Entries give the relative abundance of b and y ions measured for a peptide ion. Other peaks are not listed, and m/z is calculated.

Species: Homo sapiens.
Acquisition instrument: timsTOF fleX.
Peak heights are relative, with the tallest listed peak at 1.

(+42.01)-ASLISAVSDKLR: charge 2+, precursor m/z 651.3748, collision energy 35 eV
201.087 , 0.717 [b2]
314.171 , 1.000 [b3]
514.287 , 0.273 [b5]
585.324 , 0.959 [b6]
717.425 , 0.990 [y6]
771.425 , 0.818 [b8]
788.462 , 0.889 [y7]
988.579 , 0.323 [y9]

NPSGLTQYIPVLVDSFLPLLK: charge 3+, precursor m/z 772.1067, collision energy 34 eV
570.288 , 0.805 [b6]
698.347 , 1.000 [b7]
861.410 , 0.780 [b8]
932.545 , 0.671 [y8]
974.494 , 0.646 [b9]
1340.819 , 0.488 [y12]

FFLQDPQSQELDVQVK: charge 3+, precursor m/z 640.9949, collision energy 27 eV
246.181 , 0.293 [y2]
295.144 , 0.359 [b2]
374.240 , 0.364 [y3]
408.228 , 0.348 [b3]
473.308 , 0.054 [y4]
479.764 , 0.690 [y8++]
523.280 , 0.473 [y9++]
536.287 , 0.370 [b4]
587.309 , 0.663 [y10++]
588.335 , 0.293 [y5]
635.836 , 1.000 [y11++]
651.314 , 0.408 [b5]
693.349 , 0.842 [y12++]
701.419 , 0.489 [y6]
748.366 , 0.250 [b6]
757.378 , 0.413 [y13++]
813.920 , 0.310 [y14++]
830.462 , 0.658 [y7]
876.425 , 0.473 [b7]
958.520 , 0.245 [y8]
963.457 , 0.261 [b8]
1045.552 , 0.168 [y9]
1091.516 , 0.185 [b9]
1333.642 , 0.065 [b11]

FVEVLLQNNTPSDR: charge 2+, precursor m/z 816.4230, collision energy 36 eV
376.187 , 0.707 [b3]
474.231 , 0.835 [y4]
475.255 , 0.514 [b4]
575.278 , 1.000 [y5]
588.339 , 0.963 [b5]
689.321 , 0.101 [y6]
701.423 , 0.514 [b6]
803.364 , 0.395 [y7]
829.482 , 0.486 [b7]
931.423 , 0.743 [y8]
1044.507 , 0.716 [y9]
1157.591 , 0.101 [y10]
1158.615 , 0.239 [b10]

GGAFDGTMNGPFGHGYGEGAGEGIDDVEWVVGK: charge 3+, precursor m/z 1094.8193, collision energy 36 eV
448.183 , 0.383 [b5]
588.350 , 0.654 [y5]
717.393 , 0.691 [y6]
765.875 , 1.000 [y15++]
858.907 , 0.876 [y17++]
908.357 , 0.136 [b10]
1065.990 , 0.889 [y21++]
1118.971 , 0.593 [b24++]
1216.621 , 0.679 [y11]
1402.685 , 0.716 [y13]

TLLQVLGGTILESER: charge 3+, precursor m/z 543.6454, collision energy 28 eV
391.194 , 0.607 [y3]
520.236 , 0.709 [y4]
633.320 , 0.874 [y5]
668.434 , 0.848 [b6]
746.404 , 1.000 [y6]
883.525 , 0.177 [b9]
904.473 , 0.443 [y8]
961.495 , 0.165 [y9]

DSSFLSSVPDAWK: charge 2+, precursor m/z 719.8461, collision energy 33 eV
290.098 , 1.000 [b3]
333.192 , 0.477 [y2]
550.251 , 0.523 [b5]
616.309 , 0.795 [y5]
637.283 , 0.648 [b6]
715.377 , 0.500 [y6]
802.409 , 0.114 [y7]
889.441 , 0.841 [y8]
1002.525 , 0.602 [y9]
1149.594 , 0.511 [y10]

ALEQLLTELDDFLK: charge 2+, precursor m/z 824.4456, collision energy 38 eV
314.171 , 0.980 [b3]
442.230 , 0.626 [b4]
555.314 , 0.535 [b5]
637.319 , 0.778 [y5]
668.398 , 0.869 [b6]
750.403 , 0.505 [y6]
769.445 , 0.232 [b7]
879.446 , 0.111 [y7]
898.488 , 0.808 [b8]
980.494 , 1.000 [y8]
1093.578 , 0.899 [y9]
1126.599 , 0.970 [b10]
1206.662 , 0.101 [y10]
1334.720 , 0.424 [y11]
1388.694 , 0.495 [b12]

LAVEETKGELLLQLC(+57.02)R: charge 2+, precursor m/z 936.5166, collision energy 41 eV
542.282 , 1.000 [b5]
576.292 , 0.674 [y4]
643.330 , 0.442 [b6]
689.376 , 0.500 [y5]
771.425 , 0.279 [b7]
802.460 , 0.267 [y6]
915.544 , 0.779 [y7]
1070.573 , 0.686 [b10]
1101.609 , 0.640 [y9]
1183.657 , 0.593 [b11]
1229.703 , 0.337 [y10]
1296.741 , 0.570 [b12]
1330.751 , 0.233 [y11]